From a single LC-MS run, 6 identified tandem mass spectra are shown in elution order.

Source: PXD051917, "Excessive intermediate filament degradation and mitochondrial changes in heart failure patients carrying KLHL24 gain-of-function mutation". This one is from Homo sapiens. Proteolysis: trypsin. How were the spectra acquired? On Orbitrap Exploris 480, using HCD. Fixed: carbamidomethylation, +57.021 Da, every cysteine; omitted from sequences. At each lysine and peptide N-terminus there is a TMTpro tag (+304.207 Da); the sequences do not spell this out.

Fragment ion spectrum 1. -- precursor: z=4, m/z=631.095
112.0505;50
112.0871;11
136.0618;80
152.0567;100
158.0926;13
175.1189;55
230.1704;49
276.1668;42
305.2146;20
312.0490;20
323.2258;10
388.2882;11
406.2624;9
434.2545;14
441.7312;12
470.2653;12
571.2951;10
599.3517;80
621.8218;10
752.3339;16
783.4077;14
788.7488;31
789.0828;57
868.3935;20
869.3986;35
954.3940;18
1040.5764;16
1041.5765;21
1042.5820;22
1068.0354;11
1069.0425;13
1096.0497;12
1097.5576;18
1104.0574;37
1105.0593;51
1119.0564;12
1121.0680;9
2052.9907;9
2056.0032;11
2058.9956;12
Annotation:
- y_1+, 175.1189
- y_2+, 276.1668
- b_1+, 434.2545
- y_1-NH3+, 158.0926
- a_1+, 406.2624
- R-NH3 immonium, 112.0871
- whole tag, 305.2146
Proposed sequence: EKQSSEEEEKETR - 90%

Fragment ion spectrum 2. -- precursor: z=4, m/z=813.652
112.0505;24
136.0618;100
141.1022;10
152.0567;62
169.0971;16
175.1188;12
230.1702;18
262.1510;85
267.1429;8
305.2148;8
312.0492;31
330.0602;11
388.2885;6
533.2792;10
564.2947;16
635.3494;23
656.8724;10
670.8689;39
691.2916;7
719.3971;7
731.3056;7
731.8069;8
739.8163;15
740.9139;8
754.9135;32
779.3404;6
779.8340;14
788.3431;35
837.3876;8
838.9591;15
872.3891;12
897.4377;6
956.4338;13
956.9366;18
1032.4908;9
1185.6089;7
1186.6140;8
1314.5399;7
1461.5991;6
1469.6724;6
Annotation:
- y_1+, 175.1188
- y_2+, 262.1510
- y_4+, 533.2792
- y_4++, 267.1429
- y_13++, 691.2916
- y_14++, 739.8163
- y_15++, 788.3431
- y_17++, 872.3891
- y_19++, 956.4338
- b_3+, 564.2947
- b_6+, 837.3876
- b_7++, 635.3494
- b_8++, 670.8689
- b_9++, 719.3971
- b_10++, 754.9135
- b_12++, 838.9591
- y_14-NH3+, 1461.5991
- y_14-NH3++, 731.3056
- y_15-H2O++, 779.3404
- y_15-NH3++, 779.8340
- b_20-NH3++, 1185.6089
- internal-AP-CO, 141.1022
- internal-AP, 169.0971
- whole tag, 305.2148
- y_14-NH3++ iso1, 731.8069
- y_19++ iso1, 956.9366
Proposed sequence: SGDGSEKAPAPAPPPSGSTSCGDRDSR - 90%

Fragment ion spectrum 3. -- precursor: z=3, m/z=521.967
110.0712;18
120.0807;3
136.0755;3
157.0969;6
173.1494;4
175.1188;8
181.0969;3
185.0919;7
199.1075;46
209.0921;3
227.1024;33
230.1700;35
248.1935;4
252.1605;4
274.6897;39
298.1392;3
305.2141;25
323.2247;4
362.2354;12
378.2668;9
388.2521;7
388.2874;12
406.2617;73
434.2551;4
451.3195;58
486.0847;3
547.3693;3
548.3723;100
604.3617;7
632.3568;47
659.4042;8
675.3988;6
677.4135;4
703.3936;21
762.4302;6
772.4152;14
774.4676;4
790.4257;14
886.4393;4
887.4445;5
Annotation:
- y_1+, 451.3195
- y_2+, 548.3723
- y_2++, 274.6897
- y_3+, 677.4135
- y_4+, 774.4676
- b_1+, 406.2617
- b_3+, 632.3568
- b_4+, 703.3936
- b_5+, 790.4257
- y_3-H2O+, 659.4042
- b_5-H2O+, 772.4152
- a_1+, 378.2668
- a_3+, 604.3617
- a_4+, 675.3988
- a_5+, 762.4302
- internal-SP-CO, 157.0969
- internal-SP, 185.0919
- internal-PE-CO, 199.1075
- internal-PE-H2O, 209.0921
- internal-PE, 227.1024
- internal-PEA, 298.1392
- whole tag, 305.2141
Proposed sequence: TPEASPEPK - 99%

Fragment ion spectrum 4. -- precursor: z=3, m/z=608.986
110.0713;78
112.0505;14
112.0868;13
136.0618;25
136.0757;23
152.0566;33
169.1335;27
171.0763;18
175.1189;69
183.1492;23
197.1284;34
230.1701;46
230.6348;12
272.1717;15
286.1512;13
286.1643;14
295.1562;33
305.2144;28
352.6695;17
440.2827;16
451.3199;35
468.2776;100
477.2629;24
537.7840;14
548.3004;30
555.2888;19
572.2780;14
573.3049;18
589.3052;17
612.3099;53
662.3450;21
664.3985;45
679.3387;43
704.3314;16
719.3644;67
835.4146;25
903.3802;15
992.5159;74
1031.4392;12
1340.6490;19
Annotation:
- y_1+, 175.1189
- y_3++, 230.6348
- y_4+, 589.3052
- y_4++, 295.1562
- y_5+, 704.3314
- y_5++, 352.6695
- y_11++, 679.3387
- b_1+, 468.2776
- b_3+, 664.3985
- y_2-H2O+, 286.1512
- y_4-NH3+, 572.2780
- y_7-NH3+, 903.3802
- y_8-NH3+, 1031.4392
- y_11-NH3+, 1340.6490
- a_1+, 440.2827
- R-NH3 immonium, 112.0868
- Y immonium, 136.0757
- whole tag, 305.2144
Proposed sequence: YPVIQTDDERER - 99%

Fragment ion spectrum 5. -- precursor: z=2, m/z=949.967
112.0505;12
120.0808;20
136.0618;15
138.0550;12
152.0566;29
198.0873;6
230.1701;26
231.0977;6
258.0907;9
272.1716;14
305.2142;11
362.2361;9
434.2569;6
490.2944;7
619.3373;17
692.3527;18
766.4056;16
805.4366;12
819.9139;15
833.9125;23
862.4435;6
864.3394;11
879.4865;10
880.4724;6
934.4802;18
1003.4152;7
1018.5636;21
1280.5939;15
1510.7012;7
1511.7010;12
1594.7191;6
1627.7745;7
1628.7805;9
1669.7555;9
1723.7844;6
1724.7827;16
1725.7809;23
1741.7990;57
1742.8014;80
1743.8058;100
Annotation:
- y_8+, 864.3394
- y_11+, 1280.5939
- b_1+, 362.2361
- b_2+, 490.2944
- b_3+, 619.3373
- b_4+, 766.4056
- b_5+, 879.4865
- b_12++, 833.9125
- y_9-NH3+, 1003.4152
- b_6-NH3+, 1018.5636
- F immonium, 120.0808
- whole tag, 305.2142
Proposed sequence: GQEFLRPCGSTEVD - 99%

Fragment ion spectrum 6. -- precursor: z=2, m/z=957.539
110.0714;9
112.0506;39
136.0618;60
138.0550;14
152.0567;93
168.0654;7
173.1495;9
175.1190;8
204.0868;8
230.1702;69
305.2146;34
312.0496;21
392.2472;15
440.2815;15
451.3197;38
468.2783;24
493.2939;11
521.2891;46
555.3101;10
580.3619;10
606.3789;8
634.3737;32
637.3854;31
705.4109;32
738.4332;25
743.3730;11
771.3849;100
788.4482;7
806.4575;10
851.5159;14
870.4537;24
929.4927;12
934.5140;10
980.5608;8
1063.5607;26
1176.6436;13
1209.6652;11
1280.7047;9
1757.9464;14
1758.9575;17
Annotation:
- y_1+, 451.3197
- y_2+, 580.3619
- y_3+, 637.3854
- y_4+, 738.4332
- y_5+, 851.5159
- y_6+, 980.5608
- y_8+, 1209.6652
- y_9+, 1280.7047
- b_1+, 392.2472
- b_2+, 521.2891
- b_3+, 634.3737
- b_4+, 705.4109
- b_5+, 806.4575
- b_6+, 934.5140
- b_7+, 1063.5607
- b_8+, 1176.6436
- b_5-H2O+, 788.4482
- a_2+, 493.2939
- a_3+, 606.3789
- whole tag, 305.2146
Proposed sequence: SEIATQELTGEK - 99%